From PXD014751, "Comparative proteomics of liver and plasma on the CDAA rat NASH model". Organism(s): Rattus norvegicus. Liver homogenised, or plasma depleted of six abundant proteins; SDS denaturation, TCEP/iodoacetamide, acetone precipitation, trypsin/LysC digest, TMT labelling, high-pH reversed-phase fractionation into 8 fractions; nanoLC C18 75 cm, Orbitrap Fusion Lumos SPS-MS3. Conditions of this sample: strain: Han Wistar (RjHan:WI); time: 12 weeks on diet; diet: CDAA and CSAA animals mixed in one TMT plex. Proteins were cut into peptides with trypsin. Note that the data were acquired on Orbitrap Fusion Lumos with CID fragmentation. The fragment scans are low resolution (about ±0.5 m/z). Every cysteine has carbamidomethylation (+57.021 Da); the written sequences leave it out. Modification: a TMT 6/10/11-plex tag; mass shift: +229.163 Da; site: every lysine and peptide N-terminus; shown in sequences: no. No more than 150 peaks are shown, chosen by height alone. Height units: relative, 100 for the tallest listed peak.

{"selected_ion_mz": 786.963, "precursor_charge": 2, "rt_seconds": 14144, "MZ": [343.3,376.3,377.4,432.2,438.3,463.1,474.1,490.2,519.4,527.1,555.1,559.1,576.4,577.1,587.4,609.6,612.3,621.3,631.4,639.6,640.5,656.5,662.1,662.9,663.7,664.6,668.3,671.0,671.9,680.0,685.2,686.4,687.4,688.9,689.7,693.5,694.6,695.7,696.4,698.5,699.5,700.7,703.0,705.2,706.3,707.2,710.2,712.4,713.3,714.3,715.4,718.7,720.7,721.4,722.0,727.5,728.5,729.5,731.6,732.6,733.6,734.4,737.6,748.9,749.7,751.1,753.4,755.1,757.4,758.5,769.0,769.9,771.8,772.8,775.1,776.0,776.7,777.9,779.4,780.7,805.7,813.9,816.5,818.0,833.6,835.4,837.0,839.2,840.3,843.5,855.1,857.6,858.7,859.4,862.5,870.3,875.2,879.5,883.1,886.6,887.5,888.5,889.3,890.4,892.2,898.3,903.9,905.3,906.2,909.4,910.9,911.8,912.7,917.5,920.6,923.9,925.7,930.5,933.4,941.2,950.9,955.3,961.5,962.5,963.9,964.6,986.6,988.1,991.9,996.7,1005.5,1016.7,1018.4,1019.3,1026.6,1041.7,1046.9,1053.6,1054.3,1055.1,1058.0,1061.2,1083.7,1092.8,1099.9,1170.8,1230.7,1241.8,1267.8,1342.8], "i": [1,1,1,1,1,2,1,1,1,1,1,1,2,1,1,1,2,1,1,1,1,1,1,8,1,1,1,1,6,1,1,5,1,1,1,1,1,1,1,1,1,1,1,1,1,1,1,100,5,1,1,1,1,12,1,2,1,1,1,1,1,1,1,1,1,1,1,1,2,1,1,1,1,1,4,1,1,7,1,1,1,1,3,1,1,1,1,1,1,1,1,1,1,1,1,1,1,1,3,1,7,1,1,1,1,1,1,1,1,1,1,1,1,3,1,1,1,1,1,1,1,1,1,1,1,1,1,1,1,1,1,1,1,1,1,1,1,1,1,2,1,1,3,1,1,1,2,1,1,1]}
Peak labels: y7 = 686.4, y8 = 757.4, b6 = 816.5, b7 = 887.5, b9 = 1083.7, b13^2 = 721.4, p-H2O^2 = 777.9, y7 iso1 = 687.4, y8 iso1 = 758.5, b7 iso1 = 888.5
Putative peptide: LMITGAAPVSATVL
Estimated confidence: 90%
Elemental formula: C68[13C]4H126N15[15N]O20S
Monoisotopic mass: 1571.9160 Da
Matched intensity: 16%
Cleavages seen: 4 of 13
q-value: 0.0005
Taxon: Rattus norvegicus
Observed mass: 1571.911 Da
Specificity: one end was not made by the enzyme